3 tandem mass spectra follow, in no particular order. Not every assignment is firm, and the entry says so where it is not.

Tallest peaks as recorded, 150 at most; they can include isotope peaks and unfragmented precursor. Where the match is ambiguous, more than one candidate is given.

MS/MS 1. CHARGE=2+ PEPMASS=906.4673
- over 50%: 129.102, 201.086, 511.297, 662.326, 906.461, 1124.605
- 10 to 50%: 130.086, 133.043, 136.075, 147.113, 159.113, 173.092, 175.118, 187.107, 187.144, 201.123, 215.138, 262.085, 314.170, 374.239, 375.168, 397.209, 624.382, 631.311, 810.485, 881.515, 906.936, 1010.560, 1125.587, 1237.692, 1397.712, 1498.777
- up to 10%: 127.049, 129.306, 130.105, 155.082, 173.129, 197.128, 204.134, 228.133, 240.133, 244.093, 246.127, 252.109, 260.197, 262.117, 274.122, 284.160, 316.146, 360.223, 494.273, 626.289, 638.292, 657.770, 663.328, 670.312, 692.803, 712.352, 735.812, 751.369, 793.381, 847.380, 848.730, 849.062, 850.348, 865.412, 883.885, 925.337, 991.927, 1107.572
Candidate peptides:
1. AELTC[Carbamidomethyl]LNEASVLHNLK 0.99
Mods: carbamidomethylation on C5
Formula: C77H130N22O26S
Calculated mass: 1810.9247 Da
Matched intensity: 71%
Fragment assignments: 147.113 y1+, 260.197 y2+, 374.239 y3+, 511.297 y4+, 624.382 y5+, 810.485 y7+, 881.515 y8+, 1010.560 y9+, 1124.605 y10+, 1237.692 y11+, 1397.712 y12+, 1498.777 y13+, 201.086 b2+, 314.170 b3+, 129.102 y1-H2O+, 130.086 y1-NH3+, 494.273 y4-NH3+, 1107.572 y10-NH3+, 397.209 b4-H2O+, 173.092 a2+, 906.461 prec++, 159.113 int SV-CO, 187.107 int SV, 187.144 int LT-CO, 197.128 int LT-H2O, 215.138 int LT, 228.133 int LN, 244.093 int NE, 246.127 int C[Carbamidomethyl]L-CO, 252.109 int HN, 262.085 int TC[Carbamidomethyl], 274.122 int C[Carbamidomethyl]L, 375.168 int LTC[Carbamidomethyl], 133.043 immonium C(cam), 130.105 y1-H2O+ isotope

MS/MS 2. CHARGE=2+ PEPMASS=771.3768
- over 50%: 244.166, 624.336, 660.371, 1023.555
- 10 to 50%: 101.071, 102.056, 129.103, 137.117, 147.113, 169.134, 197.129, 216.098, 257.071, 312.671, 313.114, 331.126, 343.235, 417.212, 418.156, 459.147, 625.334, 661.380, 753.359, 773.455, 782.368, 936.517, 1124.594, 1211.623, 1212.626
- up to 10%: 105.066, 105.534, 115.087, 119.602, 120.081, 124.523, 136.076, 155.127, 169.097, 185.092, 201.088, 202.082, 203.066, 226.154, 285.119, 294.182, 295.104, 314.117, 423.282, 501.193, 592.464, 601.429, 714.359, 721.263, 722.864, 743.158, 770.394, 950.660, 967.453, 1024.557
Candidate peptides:
1. N[Deamidated]SQSTSYLPGYVPK 0.80
2. NSQ[Deamidated]STSYLPGYVPK 0.20
Too few site-determining ions to place the modification firmly.
Fragment assignments, assuming the first: 147.113 y1+, 244.166 y2+, 343.235 y3+, 660.371 y6+, 773.455 y7+, 936.517 y8+, 1023.555 y9+, 1124.594 y10+, 1211.623 y11+, 203.066 b2+, 331.126 b3+, 418.156 b4+, 129.103 y1-H2O+, 226.154 y2-H2O+, 313.114 b3-H2O+, 501.193 b5-H2O+, 169.134 int VP-CO, 197.129 int VP, 216.098 int SQ, 417.212 int PGYV, 101.071 immonium Q, 136.076 immonium Y, 314.117 b3-H2O+ isotope, 661.380 y6+ isotope, 1024.557 y9+ isotope, 1212.626 y11+ isotope

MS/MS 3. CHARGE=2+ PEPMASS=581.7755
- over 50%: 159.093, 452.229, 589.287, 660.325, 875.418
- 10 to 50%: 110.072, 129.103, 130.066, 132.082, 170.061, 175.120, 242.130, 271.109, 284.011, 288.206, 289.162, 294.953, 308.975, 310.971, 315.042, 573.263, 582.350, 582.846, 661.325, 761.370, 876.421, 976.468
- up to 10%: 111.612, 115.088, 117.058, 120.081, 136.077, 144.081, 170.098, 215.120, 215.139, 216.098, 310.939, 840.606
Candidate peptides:
1. WTNTAHYNR 0.99
Mods: none
Formula: C51H71N17O15
Calculated mass: 1161.5316 Da
Matched intensity: 67%
Fragment assignments: 175.120 y1+, 289.162 y2+, 452.229 y3+, 589.287 y4+, 660.325 y5+, 761.370 y6+, 875.418 y7+, 976.468 y8+, 573.263 prec-NH3++, 216.098 int TN, 110.072 immonium H, 136.077 immonium Y, 159.093 immonium W, 661.325 y5+ isotope, 876.421 y7+ isotope

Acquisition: Organism(s): Homo sapiens. Note that fragmentation was by HCD.